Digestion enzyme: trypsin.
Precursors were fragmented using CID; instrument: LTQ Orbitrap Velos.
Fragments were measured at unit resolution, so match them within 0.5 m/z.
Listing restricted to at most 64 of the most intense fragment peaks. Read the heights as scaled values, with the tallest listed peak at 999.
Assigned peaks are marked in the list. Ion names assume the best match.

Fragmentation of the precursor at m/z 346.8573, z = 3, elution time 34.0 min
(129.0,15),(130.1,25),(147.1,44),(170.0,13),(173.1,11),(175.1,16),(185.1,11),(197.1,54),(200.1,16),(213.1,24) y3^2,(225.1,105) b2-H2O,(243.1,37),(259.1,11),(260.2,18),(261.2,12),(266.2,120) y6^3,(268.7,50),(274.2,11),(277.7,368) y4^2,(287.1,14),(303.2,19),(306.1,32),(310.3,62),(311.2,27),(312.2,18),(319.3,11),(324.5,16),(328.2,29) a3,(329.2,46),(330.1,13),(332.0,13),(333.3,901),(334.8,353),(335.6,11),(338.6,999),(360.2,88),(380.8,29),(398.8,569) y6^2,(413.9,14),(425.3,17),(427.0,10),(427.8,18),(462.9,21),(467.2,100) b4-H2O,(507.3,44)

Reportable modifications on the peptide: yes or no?
No modification to report.

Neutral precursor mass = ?
1037.550 Da, obtained as 3 × (m/z − 1.00728).

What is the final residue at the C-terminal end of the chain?
Arginine (R)

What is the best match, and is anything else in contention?
  ELLEEIHR - 0.95